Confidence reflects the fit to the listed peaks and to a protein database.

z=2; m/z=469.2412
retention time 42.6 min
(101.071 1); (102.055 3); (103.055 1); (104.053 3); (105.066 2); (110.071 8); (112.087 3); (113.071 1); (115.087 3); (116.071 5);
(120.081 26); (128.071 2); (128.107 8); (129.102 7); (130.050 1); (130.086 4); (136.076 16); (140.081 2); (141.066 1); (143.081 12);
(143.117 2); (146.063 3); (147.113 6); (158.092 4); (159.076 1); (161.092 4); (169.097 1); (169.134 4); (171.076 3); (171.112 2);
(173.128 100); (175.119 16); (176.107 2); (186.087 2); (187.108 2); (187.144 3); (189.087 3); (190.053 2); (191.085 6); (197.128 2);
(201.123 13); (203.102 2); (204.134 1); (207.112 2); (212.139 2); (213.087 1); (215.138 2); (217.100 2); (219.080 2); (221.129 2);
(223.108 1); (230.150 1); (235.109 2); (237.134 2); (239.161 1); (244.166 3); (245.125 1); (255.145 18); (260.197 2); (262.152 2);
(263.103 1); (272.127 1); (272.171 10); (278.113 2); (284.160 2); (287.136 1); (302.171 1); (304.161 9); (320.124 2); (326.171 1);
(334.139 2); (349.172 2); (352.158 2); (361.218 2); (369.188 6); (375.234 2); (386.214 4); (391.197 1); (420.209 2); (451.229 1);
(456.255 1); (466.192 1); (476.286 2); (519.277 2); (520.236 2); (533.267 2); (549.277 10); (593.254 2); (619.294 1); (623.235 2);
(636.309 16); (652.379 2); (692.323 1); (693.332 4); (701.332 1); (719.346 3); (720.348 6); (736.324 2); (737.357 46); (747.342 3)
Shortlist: {"SITSYNPR": "very high, 99%"}
PTMs: none
Theoretical neutral mass: 936.4665 Da
Precursor mass error: +1.4 ppm
Explained intensity: 56%
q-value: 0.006
Neutral mass: 936.468 Da
Stretches of unproven order: S1-I2
Ion assignments: 112.087 [immonium R-NH3], 136.076 [immonium Y], 158.092 [y1-NH3], 161.092 [int TS-CO], 171.076 [int TS-H2O], 173.128 [a2], 175.119 [y1], 187.144 [int IT-CO], 189.087 [int TS], 197.128 [int IT-H2O], 201.123 [b2], 215.138 [int IT], 255.145 [y2-NH3], 272.171 [y2], 278.113 [int YN], 284.160 [b3-H2O], 302.171 [b3], 386.214 [y3], 466.192 [int TSYN], 549.277 [y4], 636.309 [y5], 719.346 [y6-H2O], 737.357 [y6]

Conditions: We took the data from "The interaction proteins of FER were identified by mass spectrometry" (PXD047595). The analysed material came from Arabidopsis thaliana. The sample: genotype: FER-GFP transgenic; treatment: FER-GFP pull-down. Enzyme: trypsin. Run on Q Exactive Plus, fragmented with HCD.